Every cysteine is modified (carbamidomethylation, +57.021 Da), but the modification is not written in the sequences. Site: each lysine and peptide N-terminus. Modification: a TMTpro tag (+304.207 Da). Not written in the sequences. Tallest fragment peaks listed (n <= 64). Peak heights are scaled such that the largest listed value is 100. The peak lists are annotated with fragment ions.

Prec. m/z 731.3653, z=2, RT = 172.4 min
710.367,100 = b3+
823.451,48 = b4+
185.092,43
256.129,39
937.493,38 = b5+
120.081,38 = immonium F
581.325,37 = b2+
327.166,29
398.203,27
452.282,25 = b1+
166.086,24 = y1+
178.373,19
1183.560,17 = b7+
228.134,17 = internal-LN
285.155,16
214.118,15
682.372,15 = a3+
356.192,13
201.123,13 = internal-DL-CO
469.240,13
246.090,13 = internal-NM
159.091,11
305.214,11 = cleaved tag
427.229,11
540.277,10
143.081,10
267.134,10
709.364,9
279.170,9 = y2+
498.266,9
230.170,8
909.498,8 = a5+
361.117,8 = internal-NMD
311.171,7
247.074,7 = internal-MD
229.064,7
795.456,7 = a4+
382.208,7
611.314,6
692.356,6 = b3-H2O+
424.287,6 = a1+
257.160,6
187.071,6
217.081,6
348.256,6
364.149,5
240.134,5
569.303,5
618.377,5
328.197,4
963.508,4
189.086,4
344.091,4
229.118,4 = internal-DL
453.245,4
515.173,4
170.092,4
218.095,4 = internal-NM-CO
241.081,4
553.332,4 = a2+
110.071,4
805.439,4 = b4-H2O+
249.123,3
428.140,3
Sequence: FEELNMDLF
Confidence in the match: firm, 99%
Modified residues: only the fixed ones
Monoisotopic mass: 1460.7182 Da
Precursor error: -1.5 ppm
Cleavages seen: 7 of 8
Source protein: Endoplasmic reticulum chaperone BiP (Hspa5, P20029)
Species: Mus musculus
Neutral mass: 1460.716 Da
Termini: one end was not made by the enzyme
Order not shown by the fragments: M6-D7

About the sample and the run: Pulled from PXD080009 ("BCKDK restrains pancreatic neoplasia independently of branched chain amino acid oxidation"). The sample was obtained from Mus musculus. Sample details: material: pancreas tissue; extract: phosphopeptide enrichment (Fe-NTA). Digestion was done with trypsin. Spectra were recorded on Orbitrap Fusion Lumos using HCD fragmentation.